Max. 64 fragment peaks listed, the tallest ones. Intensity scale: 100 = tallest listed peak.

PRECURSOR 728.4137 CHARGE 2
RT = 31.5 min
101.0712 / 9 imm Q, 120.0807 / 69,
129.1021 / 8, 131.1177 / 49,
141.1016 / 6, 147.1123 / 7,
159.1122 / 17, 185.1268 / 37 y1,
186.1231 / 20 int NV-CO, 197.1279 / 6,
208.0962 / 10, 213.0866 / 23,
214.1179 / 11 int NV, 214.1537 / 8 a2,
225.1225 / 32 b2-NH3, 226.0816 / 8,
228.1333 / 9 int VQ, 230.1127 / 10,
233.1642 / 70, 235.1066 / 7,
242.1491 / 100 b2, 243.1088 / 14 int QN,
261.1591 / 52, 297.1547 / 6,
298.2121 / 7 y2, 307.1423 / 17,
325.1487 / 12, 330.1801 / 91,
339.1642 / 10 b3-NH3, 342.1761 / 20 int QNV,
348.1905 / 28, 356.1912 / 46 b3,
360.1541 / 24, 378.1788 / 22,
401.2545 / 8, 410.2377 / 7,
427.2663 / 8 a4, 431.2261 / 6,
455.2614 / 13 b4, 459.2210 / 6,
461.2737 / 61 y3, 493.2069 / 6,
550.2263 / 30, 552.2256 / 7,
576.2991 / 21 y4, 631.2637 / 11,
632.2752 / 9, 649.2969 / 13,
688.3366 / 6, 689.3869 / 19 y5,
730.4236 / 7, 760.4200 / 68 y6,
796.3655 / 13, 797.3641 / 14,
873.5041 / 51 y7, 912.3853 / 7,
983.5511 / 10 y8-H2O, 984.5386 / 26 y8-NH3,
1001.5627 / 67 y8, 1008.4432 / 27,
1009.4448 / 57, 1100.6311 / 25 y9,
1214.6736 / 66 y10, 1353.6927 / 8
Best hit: LQNVQIALDYLR(+10) (0.99)
Chemical formula: C59[13C]6H108N14[15N]4O19
Calculated mass: 1454.8121 Da
Cleavages seen: 10 of 11
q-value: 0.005
Taxon: Mus musculus
Neutral mass: 1454.813 Da
Residues the ladder does not order: L1-Q2

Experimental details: Organism of origin: Mus musculus. Differentiated mouse C2C12 myotubes were pulse-labelled with heavy SILAC amino acids for 6 or 7 hours. Mitochondrial complexes were separated by blue native PAGE and the gel was cut into 48 slices, to measure protein exchange rates within mitochondrial complexes. Sample details: strain: C2C12; material: differentiated myotubes, mitochondrial fraction; treatment: pulsed SILAC heavy arginine and lysine; time: 7 hours labelling. enzyme=trypsin. MS/MS on Q Exactive, fragmentation by HCD.